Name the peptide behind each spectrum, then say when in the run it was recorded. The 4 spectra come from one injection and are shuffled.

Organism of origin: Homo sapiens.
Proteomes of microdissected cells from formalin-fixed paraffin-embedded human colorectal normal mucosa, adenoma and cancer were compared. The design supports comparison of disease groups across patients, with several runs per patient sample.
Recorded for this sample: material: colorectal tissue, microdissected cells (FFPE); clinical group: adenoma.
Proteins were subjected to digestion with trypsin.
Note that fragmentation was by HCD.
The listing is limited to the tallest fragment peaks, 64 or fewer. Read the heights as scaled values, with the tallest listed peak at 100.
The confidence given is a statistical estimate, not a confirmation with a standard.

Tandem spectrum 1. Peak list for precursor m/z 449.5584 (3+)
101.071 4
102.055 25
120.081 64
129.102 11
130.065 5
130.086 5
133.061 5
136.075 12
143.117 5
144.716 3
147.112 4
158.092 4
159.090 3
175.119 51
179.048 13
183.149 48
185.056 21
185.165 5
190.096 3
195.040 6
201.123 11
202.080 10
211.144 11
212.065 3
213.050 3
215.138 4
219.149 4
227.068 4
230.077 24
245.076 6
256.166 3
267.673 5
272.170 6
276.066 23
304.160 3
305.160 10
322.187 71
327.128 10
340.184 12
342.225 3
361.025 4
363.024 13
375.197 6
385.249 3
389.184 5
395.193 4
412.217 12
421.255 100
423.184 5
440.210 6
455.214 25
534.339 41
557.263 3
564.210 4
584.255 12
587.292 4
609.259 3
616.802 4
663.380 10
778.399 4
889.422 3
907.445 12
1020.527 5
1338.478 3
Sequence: DNPIEDELVFR (99%)
Assignments: y3+ at 421.255; y2+ at 322.187; imm F at 120.081; y1+ at 175.119; internal PI-CO at 183.149; y4+ at 534.339; imm E at 102.055; internal PIED at 455.214; b2+ at 230.077; internal PIEDE at 584.255; y7+ at 907.445; internal PIE at 340.184; a4+ at 412.217; internal PI at 211.144; y5+ at 663.380; y2-NH3+ at 305.160; a2+ at 202.080; b3+ at 327.128; internal ED at 245.076; b4+ at 440.210; y8+ at 1020.527; y4++ at 267.673; b4-NH3+ at 423.184; y1-NH3+ at 158.092; y6+ at 778.399; internal ED-H2O at 227.068; b2-NH3+ at 213.050; b2-H2O+ at 212.065
Recorded at 166.5 min

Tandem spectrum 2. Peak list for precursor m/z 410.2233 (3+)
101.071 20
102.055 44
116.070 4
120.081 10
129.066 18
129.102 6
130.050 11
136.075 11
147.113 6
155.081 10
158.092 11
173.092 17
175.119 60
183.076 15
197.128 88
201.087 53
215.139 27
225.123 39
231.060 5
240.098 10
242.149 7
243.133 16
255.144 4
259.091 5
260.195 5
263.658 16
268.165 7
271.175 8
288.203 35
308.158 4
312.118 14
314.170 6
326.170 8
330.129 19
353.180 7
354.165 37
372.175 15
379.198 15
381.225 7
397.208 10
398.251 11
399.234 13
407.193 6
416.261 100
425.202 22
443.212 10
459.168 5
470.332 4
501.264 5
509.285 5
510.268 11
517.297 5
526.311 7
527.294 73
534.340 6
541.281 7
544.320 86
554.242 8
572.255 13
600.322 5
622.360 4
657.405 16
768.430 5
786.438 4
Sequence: ELEAEIQQLR (99%)
Assignments: y3+ at 416.261; y4+ at 544.320; y4-NH3+ at 527.294; y1+ at 175.119; internal EA at 201.087; a1+ at 102.055; b2-H2O+ at 225.123; b3-H2O+ at 354.165; y2+ at 288.203; a2+ at 215.139; b4-H2O+ at 425.202; imm Q at 101.071; internal EAE at 330.129; internal EA-CO at 173.092; b2+ at 243.133; y5+ at 657.405; internal EA-H2O at 183.076; b3+ at 372.175; internal EAE-H2O at 312.118; b5+ at 572.255; y3-NH3+ at 399.234; y3-H2O+ at 398.251; y1-NH3+ at 158.092; b4+ at 443.212; y2-NH3+ at 271.175; b5-H2O+ at 554.242; internal IQ at 242.149; y4-H2O+ at 526.311; internal LEA at 314.170; y6-H2O+ at 768.430; y6+ at 786.438
Recorded at 108.8 min

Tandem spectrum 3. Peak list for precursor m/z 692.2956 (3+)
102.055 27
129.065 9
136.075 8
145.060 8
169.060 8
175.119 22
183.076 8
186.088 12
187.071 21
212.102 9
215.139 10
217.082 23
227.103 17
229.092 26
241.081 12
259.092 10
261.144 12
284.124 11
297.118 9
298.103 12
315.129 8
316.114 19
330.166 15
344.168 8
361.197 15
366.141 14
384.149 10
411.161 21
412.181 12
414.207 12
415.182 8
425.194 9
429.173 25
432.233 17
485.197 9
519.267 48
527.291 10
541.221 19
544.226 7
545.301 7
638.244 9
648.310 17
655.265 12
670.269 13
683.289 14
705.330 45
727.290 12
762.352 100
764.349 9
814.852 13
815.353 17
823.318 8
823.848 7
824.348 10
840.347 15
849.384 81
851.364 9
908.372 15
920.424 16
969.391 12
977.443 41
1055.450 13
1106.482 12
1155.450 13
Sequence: EAGGNPEGQEEGASGGESAWR (99%)
Assignments: y7+ at 762.352; y8+ at 849.384; y4+ at 519.267; y6+ at 705.330; y10+ at 977.443; a1+ at 102.055; internal GGN at 229.092; b5+ at 429.173; internal ES at 217.082; y1+ at 175.119; b5-H2O+ at 411.161; internal EG at 187.071; internal PEGQE at 541.221; internal EEG at 316.114; y3+ at 432.233; y5+ at 648.310; internal PE at 227.103; y16-H2O++ 13C at 815.353; y9+ at 920.424; b9+ at 840.347; y2+ at 361.197; b12+ at 1155.450; internal PEGQEE at 670.269; y16-H2O++ at 814.852; y11+ at 1106.482; internal EEG-H2O at 298.103; internal GQ at 186.088; internal EE-H2O at 241.081; b10+ at 969.391; b7+ at 655.265; internal PEGQ at 412.181; internal PEG at 284.124; y16++ 13C at 824.348; internal EE at 259.092; internal AG at 129.065; b7-NH3+ at 638.244; y8++ at 425.194; b4-H2O+ at 297.118; internal NP at 212.102; internal SG at 145.060; b2-H2O+ at 183.076; b9-NH3+ at 823.318; b4+ at 315.129; y2-NH3+ at 344.168; internal EG-H2O at 169.060; y16++ at 823.848
Recorded at 66.5 min

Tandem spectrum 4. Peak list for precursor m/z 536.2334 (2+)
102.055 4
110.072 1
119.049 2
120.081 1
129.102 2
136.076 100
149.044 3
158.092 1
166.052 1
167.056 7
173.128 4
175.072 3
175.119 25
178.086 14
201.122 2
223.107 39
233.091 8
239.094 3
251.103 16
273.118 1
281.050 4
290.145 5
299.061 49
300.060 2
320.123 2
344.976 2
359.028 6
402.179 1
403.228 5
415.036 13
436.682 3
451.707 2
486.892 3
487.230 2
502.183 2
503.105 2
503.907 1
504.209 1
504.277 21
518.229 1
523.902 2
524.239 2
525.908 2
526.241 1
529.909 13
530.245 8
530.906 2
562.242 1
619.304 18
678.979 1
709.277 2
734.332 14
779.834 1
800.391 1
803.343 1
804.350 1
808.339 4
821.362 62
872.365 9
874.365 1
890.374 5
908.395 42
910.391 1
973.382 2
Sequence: YSSDDTLDR (99%)
Assignments: imm Y at 136.076; y7+ at 821.362; y8+ at 908.395; a2+ at 223.107; y1+ at 175.119; y4+ at 504.277; y5+ at 619.304; b2+ at 251.103; y6+ at 734.332; b2-H2O+ at 233.091; y3+ at 403.228; y2+ at 290.145; internal SS at 175.072; b3-H2O+ at 320.123; y1-NH3+ at 158.092; y7-H2O++ at 402.179; y2-NH3+ at 273.118
Recorded at 39.1 min